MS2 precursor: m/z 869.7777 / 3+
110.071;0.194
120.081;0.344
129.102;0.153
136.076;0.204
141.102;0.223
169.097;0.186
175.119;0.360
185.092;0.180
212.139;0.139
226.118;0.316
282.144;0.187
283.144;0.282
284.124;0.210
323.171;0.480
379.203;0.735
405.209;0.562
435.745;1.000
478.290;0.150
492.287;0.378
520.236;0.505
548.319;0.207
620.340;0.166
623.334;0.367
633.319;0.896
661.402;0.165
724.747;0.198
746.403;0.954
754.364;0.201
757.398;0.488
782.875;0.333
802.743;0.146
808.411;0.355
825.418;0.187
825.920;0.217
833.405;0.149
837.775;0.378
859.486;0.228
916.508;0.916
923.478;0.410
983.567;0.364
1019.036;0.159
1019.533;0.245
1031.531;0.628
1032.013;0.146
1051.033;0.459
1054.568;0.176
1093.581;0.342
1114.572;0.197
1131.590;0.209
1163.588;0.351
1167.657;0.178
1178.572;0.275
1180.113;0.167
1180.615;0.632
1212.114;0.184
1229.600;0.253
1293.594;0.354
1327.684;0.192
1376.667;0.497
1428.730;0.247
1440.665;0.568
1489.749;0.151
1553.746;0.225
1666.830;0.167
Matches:
1. (ac)-AAPPQPVTHLIFDM(ox)DGLLLDTER (very high, 99%)
Intensity explained: 63%
Cleavages seen: 16 of 22
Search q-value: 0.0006
Organism: Homo sapiens
Observed mass: 2606.311 Da
Order not shown by the fragments: A1-A2, P4-Q5, P6-H9, T21-E22
Peak annotations: 110.071 = immonium H, 120.081 = immonium F, 141.102 = AP-CO internal, 169.097 = AP internal, 175.119 = y1+, 185.092 = b2+, 226.118 = PQ internal, 282.144 = b3+, 323.171 = PPQ internal, 405.209 = y3+, 520.236 = y4+, 548.319 = PVTHL internal, 620.340 = PPQPVT internal, 633.319 = y5+, 661.402 = PVTHLI internal, 746.403 = y6+, 808.411 = y21+++, 859.486 = y7+, 916.508 = y8+, 923.478 = b9-H2O+, 1019.036 = y18-CH4SO++, 1019.533 = y18-CH4SO++ isotope, 1031.531 = y9+, 1051.033 = y18++, 1054.568 = b10+, 1114.572 = y10-CH4SO+, 1131.590 = y20-CH4SO++, 1163.588 = y20++, 1167.657 = b11+, 1178.572 = y10+, 1180.113 = y21-CH4SO++, 1212.114 = y21++, 1229.600 = y11-CH4SO+, 1293.594 = y11+, 1376.667 = y12-CH4SO+, 1440.665 = y12+, 1489.749 = y13-CH4SO+, 1553.746 = y13+, 1666.830 = y14+

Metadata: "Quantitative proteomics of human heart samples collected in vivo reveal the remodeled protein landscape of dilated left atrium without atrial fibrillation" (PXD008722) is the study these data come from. Biological source: Homo sapiens. Conditions of this sample: material: right atrium biopsy; clinical group: mitral valve regurgitation; fraction: 7. The proteins underwent trypsin digestion. MS2 spectra: HCD, acquired on Q Exactive.